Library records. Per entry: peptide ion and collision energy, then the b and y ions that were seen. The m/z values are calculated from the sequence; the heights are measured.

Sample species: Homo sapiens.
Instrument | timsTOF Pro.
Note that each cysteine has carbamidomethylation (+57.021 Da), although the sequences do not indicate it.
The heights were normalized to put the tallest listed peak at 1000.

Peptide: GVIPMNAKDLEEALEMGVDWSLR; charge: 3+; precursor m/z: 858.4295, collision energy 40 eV
(482.239;901) (y8^2)
(561.314;279) (y4)
(649.326;640) (b12^2)
(676.341;622) (y5)
(683.354;712) (b7)
(684.845;955) (b13^2)
(703.343;577) (y12^2)
(775.410;288) (y6)
(805.908;838) (b15^2)
(824.406;1000) (y14^2)
(832.431;937) (y7)
(963.472;487) (y8)
(1092.514;955) (y9)
(1152.554;793) (y20^2)
(1205.598;811) (y10)
(1405.678;694) (y12)

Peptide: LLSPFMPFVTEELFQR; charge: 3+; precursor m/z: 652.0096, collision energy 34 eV
(227.175;813) (b2)
(303.178;849) (y2)
(450.246;432) (y3)
(558.329;1000) (b5)
(563.330;705) (y4)
(633.330;568) (y10^2)
(689.369;374) (b6)
(821.415;525) (y6)
(922.463;525) (y7)
(933.490;353) (b8)
(1021.531;417) (y8)
(1032.559;345) (b9)
(1168.600;360) (y9)

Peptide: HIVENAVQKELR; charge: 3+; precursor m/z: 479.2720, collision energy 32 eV
(417.246;302) (y3)
(479.261;257) (b4)
(479.277;330) (y8^2)
(545.341;313) (y4)
(593.304;441) (b5)
(593.333;525) (y10^2)
(664.341;346) (b6)
(673.399;1000) (y5)
(772.468;469) (y6)
(957.548;436) (y8)

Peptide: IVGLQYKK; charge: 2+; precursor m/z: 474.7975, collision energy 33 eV
(275.208;763) (y2)
(438.271;875) (y3)
(566.330;250) (y4)
(736.435;875) (y6)
(835.504;1000) (y7)